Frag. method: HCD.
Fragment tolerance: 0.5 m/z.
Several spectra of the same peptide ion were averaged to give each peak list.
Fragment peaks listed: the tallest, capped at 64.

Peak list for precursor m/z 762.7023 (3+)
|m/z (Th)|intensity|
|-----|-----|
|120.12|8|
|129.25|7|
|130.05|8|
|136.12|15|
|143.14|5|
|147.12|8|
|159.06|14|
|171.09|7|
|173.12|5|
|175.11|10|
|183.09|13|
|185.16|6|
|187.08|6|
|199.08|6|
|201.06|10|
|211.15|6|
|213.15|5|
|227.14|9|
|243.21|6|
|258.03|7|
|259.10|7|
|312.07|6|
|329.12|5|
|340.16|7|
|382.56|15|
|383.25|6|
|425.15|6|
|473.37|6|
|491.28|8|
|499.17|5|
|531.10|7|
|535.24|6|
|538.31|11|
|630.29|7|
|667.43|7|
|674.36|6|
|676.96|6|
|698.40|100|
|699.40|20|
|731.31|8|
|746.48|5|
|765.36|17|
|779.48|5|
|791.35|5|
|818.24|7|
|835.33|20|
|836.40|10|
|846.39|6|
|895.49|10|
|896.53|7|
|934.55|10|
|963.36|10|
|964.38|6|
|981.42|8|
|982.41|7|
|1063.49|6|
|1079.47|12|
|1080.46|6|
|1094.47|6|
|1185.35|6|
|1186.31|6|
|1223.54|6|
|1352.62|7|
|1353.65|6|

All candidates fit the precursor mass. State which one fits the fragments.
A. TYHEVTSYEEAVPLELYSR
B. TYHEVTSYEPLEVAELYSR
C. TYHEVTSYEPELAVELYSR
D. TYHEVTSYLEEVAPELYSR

Candidate D, TYHEVTSYLEEVAPELYSR. b and y ions that find a matching peak: 11 for A, 12 for B, 13 for C and 19 for D.

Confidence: 99%
Identified fragments:
| m/z | ion |
|---|---|
| 136.12 | Y immonium |
| 175.11 | y1 |
| 213.15 | y3 2+ |
| 382.56 | y6 2+ |
| 425.15 | y3 |
| 491.28 | b8 2+ |
| 531.10 | b4 |
| 538.31 | y4 |
| 630.29 | b5 |
| 667.43 | y5 |
| 676.96 | b11 2+ |
| 731.31 | b6 |
| 835.33 | y7 |
| 836.40 | y7 13C |
| 934.55 | y8 |
| 963.36 | b8-H2O |
| 964.38 | b8-H2O 13C |
| 981.42 | b8 |
| 1063.49 | y9 |
| 1094.47 | b9 |
| 1223.54 | b10 |
| 1352.62 | b11 |
| 1353.65 | b11 13C |